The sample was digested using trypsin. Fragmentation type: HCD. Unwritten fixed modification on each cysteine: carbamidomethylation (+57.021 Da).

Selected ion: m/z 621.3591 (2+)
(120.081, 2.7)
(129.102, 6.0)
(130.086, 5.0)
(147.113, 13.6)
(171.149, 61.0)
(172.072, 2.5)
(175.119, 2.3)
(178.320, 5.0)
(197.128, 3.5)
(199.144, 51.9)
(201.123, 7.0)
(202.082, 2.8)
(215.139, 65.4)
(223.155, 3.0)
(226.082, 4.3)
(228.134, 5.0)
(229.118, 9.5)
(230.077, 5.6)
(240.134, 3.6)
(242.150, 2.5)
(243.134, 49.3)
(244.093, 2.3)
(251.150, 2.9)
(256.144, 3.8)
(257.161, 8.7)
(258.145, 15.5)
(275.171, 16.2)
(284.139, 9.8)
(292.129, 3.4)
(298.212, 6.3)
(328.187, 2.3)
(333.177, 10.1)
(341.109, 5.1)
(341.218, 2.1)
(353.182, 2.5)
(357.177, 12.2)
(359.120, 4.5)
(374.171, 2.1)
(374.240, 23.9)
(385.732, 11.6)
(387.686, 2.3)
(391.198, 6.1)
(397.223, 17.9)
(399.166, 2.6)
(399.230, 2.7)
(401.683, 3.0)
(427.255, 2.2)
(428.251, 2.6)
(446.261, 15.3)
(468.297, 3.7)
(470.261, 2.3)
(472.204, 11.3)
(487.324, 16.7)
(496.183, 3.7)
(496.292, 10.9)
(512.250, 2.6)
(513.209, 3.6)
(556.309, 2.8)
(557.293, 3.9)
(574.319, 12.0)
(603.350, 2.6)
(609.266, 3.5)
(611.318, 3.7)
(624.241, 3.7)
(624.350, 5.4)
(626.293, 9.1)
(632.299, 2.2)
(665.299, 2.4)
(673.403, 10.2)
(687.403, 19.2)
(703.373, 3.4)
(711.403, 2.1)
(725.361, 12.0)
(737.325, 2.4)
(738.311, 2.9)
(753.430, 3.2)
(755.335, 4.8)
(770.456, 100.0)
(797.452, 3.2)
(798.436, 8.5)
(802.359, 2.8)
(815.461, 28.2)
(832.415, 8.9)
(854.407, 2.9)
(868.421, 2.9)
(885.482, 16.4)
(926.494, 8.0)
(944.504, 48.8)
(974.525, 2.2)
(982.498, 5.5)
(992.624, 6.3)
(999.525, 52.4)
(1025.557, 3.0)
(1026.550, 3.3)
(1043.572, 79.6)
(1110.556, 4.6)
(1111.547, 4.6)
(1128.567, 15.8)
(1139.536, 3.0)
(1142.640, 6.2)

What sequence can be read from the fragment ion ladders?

The precursor ion (m/z 621.3591, charge 2+) has a neutral mass of 1240.704 Da.

y series (read from the C-terminus; start 19.018, water plus a proton):
y1 147.113: +128.095 = K
y(n) 333.177: +186.064 = a gap that fits W, or A + D, or E + G (order open)
y(n) 446.261: +113.084 = L/I
y(n) 574.319: +128.058 = Q
y(n) 687.403: +113.084 = L/I
y(n) 815.461: +128.058 = Q
y(n) 944.504: +129.043 = E
y(n) 1043.572: +99.068 = V
y(n) 1142.640: +99.068 = V
Gap from the last y ion to MH+: 99.07 = V

b ions: N-terminus first, starting mass one proton (1.007):
b2 199.144: +198.137 = a mass that would fit V + V
b3 298.212: +99.068 = V
b4 427.255: +129.043 = E

Partial sequence: VVVEQLQL[186.064]K. Mass does not tell L from I, so L stands for either.

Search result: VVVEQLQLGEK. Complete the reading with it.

Gap 186.064 -> GE (186.064)
Calculated mass 1240.703 Da; observed 1240.704 Da.

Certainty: high, 99%
Fragment ions: y1 147.113 | y3 333.177 | y4 446.261 | y5 574.319 | y6 687.403 | y7 815.461 | y8 944.504 | y9 1043.572 | y10 1142.640 | b2 199.144 | b3 298.212 | b4 427.255 | y1-H2O 129.102 | y1-NH3 130.086 | y2-H2O 258.145 | y4-H2O 428.251 | y5-H2O 556.309 | y5-NH3 557.293 | y7-H2O 797.452 | y7-NH3 798.436 | y7-H2O++ 399.230 | y8-H2O 926.494 | y9-H2O 1025.557 | y9-NH3 1026.550 | a2 171.149 | int. VVE 328.187 | int. VEQL 470.261
Likely co-fragmented peptide: LENDPWLVQK (2+), giving b2 243.134 | y2 275.171 | b3 357.177 | y3 374.240 | b4 472.204 | y4 487.324 | y5 673.403 | b6 755.335 | y6 770.456 | b7 868.421 | y7 885.482 | y8 999.525 | y9 1128.567